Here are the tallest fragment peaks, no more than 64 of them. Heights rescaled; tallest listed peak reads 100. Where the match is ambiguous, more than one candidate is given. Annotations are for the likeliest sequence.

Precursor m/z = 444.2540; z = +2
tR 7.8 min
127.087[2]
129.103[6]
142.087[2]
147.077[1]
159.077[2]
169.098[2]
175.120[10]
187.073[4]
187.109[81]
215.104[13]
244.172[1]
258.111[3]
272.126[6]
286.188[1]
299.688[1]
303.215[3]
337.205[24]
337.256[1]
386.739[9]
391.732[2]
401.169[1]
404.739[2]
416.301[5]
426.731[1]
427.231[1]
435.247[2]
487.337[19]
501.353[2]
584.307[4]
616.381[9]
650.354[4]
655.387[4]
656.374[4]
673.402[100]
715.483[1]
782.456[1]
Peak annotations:
y1: 175.120
y2: 303.215
y3: 416.301
y4: 487.337
y4²⁺: 244.172
y5: 616.381
y6: 673.402
y6²⁺: 337.205
y7²⁺: 386.739
b2: 215.104
b3: 272.126
b4: 401.169
y2-NH3: 286.188
y5-H2O²⁺: 299.688
y6-H2O: 655.387
y6-NH3: 656.374
a2: 187.109
precursor-H2O²⁺: 435.247
int(GE-CO): 159.077
int(GE): 187.073
int(GEA): 258.111
Best candidate: DVGEALKR [99%]
PTMs: none
Chemical formula: C37H66N12O13
Monoisotopic mass: 886.4872 Da
Precursor mass error: +7.0 ppm
Order taken from the database: none

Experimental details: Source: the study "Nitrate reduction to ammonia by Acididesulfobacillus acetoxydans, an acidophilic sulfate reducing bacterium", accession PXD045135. Biological source: Acididesulfobacillus acetoxydans. Conditions of this sample: strain: DSM 29876; material: cells; medium: anoxic basal medium with glycerol and yeast extract; time: mid-exponential phase; treatment: sulfate as electron acceptor (20 mM sulfate). Enzyme used for proteolysis: trypsin. The instrument was Orbitrap Exploris 480, and the fragmentation method was HCD.